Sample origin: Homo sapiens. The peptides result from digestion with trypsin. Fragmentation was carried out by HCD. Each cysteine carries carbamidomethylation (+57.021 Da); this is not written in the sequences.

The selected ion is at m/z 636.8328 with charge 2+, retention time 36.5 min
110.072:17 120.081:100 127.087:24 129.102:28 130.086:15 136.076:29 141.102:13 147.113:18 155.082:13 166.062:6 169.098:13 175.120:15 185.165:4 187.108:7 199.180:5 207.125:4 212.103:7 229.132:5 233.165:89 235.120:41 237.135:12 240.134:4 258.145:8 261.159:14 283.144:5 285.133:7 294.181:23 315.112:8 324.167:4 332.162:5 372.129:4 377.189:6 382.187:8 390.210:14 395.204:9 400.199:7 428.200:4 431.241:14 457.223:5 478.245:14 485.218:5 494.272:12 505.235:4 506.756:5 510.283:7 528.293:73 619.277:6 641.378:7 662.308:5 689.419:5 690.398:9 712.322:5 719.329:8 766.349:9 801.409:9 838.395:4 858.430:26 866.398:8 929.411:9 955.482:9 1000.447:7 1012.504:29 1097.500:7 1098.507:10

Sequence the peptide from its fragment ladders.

Converting the precursor at m/z 636.8328 (2+) to neutral mass gives 1271.651 Da.

y series, read from the C-terminus, beginning at water plus a proton (19.018):
y1 147.113: +128.095 = K
y2 294.181: +147.068 = F
y3 431.241: +137.060 = H
y4 528.293: +97.052 = P
y5 641.378: +113.085 = L/I
y6 801.409: +160.031 = C(+57.02)
y7 858.430: +57.021 = G
y8 955.482: +97.052 = P
y9 1012.504: +57.022 = G
Difference between MH+ and the last y ion: 260.15 = maybe F + L/I; order not shown

What the steps support is [gap 260.15]GPGCLPHFK; they leave the rest open. Read L as L or I.

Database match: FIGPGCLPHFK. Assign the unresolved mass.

260.15 Da is FI, whose residues add up to 260.152.
Total: 1271.648 Da calculated, 1271.651 Da from the precursor.

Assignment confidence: 99%
Peak annotations: 120.081 -> immonium F | 233.165 -> a2 | 528.293 -> y4 | 235.120 -> internal-PH | 1012.504 -> y9 | 129.102 -> y1-H2O | 858.430 -> y7 | 127.087 -> internal-GP-CO | 294.181 -> y2 | 147.113 -> y1 | 110.072 -> immonium H | 130.086 -> y1-NH3 | 431.241 -> y3 | 478.245 -> y8^2+ | 261.159 -> b2 | 155.082 -> internal-GP | 955.482 -> y8 | 801.409 -> y6 | 315.112 -> internal-PGC | 382.187 -> internal-PHF | 641.378 -> y5 | 285.133 -> internal-HF | 510.283 -> y4-H2O | 212.103 -> internal-GPG | 506.756 -> y9^2+ | 662.308 -> internal-PGCLPH | 207.125 -> internal-PH-CO | 428.200 -> internal-PGCL